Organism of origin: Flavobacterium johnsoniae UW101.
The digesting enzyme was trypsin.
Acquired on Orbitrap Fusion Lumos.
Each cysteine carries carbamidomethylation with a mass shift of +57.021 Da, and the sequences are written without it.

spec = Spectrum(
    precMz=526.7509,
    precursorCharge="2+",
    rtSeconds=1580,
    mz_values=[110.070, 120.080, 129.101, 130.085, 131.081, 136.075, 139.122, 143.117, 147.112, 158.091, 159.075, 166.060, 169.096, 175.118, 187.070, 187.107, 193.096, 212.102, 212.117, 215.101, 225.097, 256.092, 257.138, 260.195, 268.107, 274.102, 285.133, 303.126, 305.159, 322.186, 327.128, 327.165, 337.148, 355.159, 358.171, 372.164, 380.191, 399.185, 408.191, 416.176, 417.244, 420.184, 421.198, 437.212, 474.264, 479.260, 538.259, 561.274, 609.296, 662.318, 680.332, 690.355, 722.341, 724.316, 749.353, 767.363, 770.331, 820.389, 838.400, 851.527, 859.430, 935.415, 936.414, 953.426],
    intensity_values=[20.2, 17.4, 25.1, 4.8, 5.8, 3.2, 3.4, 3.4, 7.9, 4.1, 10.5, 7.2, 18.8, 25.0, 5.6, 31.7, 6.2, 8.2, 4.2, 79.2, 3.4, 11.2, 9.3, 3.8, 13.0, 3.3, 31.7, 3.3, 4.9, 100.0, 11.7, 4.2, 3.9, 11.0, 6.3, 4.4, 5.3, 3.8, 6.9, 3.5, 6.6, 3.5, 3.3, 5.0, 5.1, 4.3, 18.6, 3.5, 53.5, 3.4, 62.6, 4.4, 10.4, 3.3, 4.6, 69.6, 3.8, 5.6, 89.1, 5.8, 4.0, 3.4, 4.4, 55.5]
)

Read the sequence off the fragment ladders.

The precursor, m/z 526.7509 with charge state 2+, has neutral mass 1051.487 Da.

The y ladder begins at 19.018 (water plus a proton) and is read from the C-terminus:
y1 175.118: +156.100 = R
y2 322.186: +147.068 = F
y3 437.212: +115.026 = D
y4 538.259: +101.047 = T
y5 609.296: +71.037 = A
y6 680.332: +71.036 = A
y7 767.363: +87.031 = S
y8 838.400: +71.037 = A
y9 953.426: +115.026 = D
Interval from the last y ion to the full peptide (MH+): 99.07 = V

The peptide VDASAATDFR is the match, with a theoretical mass of 1051.493 Da.

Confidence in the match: very strong, 99%
Fragment assignments:
ion	m/z
immonium F	120.080
internal AS-CO	131.081
y1-NH3	158.091
internal AS	159.075
y1	175.118
internal DA	187.070
a2	187.107
b2	215.101
internal DAS-H2O	256.092
internal DAS	274.102
y2-NH3	305.159
y2	322.186
b4-H2O	355.159
y3-NH3	420.184
y3	437.212
y4	538.259
y5	609.296
y6-H2O	662.318
y6	680.332
y7-H2O	749.353
y7	767.363
y8-H2O	820.389
y8	838.400
y9-H2O	935.415
y9	953.426